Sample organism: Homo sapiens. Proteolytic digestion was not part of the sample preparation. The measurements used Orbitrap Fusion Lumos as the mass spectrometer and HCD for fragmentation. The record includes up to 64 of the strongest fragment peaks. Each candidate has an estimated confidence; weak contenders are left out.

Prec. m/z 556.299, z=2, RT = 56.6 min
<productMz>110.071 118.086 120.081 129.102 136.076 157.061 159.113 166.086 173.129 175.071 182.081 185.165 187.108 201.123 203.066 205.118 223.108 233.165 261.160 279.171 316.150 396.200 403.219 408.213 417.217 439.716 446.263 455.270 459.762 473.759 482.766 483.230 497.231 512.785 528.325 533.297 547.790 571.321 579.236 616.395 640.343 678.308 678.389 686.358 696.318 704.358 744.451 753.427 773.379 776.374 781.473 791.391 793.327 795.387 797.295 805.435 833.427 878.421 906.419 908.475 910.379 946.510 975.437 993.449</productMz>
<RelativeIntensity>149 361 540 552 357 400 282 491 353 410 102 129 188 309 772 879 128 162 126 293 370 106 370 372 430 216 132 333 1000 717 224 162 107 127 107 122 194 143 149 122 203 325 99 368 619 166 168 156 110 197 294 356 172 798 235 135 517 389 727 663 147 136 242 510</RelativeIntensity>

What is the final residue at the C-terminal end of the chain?
Residue: phenylalanine (F).

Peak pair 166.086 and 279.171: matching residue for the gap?
Delta = 113.085; match: leucine or isoleucine (L/I) (residue mass 113.084).

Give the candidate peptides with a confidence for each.
1. SDQARKFLF | 0.99

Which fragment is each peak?
y1 = 166.086, y2 = 279.171, y6 = 781.473, y7(2+) = 455.270, y8(2+) = 512.785, b2 = 203.066, b6 = 686.358, b7 = 833.427, b7(2+) = 417.217, b8 = 946.510, b8(2+) = 473.759, y2-H2O = 261.160, b7-H2O(2+) = 408.213, a2 = 175.071, a7 = 805.435, precursor-NH3(2+) = 547.790, Imm-F = 120.081